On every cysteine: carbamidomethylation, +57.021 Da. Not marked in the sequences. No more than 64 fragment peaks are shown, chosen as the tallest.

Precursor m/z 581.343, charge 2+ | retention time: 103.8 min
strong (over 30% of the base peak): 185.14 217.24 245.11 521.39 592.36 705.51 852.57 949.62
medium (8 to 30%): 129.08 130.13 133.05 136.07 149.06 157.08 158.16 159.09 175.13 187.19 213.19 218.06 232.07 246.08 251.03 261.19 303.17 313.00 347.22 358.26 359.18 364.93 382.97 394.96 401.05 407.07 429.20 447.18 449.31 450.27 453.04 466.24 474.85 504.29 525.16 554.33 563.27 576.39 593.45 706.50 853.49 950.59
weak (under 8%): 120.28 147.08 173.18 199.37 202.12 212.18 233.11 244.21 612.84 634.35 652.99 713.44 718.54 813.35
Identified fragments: 120.28 F immonium; 158.16 y(1)-NH3+; 175.13 y(1)+; 185.14 a(2)+; 213.19 b(2)+; 232.07 y(2)+; 261.19 y(5)++; 303.17 y(3)+; 450.27 y(4)+; 504.29 y(5)-NH3+; 521.39 y(5)+; 525.16 y(10)++; 592.36 y(6)+; 593.45 y(6)+ 13C; 705.51 y(7)+; 706.50 y(7)+ 13C; 852.57 y(8)+; 853.49 y(8)+ 13C; 949.62 y(9)+; 950.59 y(9)+ 13C
Proposed peptide: LVPFLAAFAGR, near certain
Formula: C57H88N14O12
Intensity explained: 46%
Bond coverage: 10 of 10
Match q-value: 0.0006
Protein match: WSC domain-containing protein (FOXG_17557, A0A0J9WBF6)
Location: 97-107
Protein's organism: Fusarium oxysporum
Measured neutral mass: 1160.671 Da
Order taken from the database: none

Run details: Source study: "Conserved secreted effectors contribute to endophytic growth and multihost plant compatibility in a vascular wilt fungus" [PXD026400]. Sampled organism(s): Fusarium oxysporum f. sp. lycopersici 4287. The study looks for fungal effectors (Early Root Compatibility effectors) that Fusarium oxysporum secretes during early growth on host and non-host plant roots. Secreted proteins were profiled by LC-MS/MS from apoplastic fluid of infected tomato roots or from fungal culture filtrate. Only one run, likely a culture filtrate sample, is included here. Experimental condition: strain: 4287; extract: secreted proteins, 3 kDa cutoff concentrate, in-gel trypsin digest. The digesting enzyme was trypsin. MS instrument: LTQ Orbitrap Elite. Fragment tolerance: 0.5 m/z.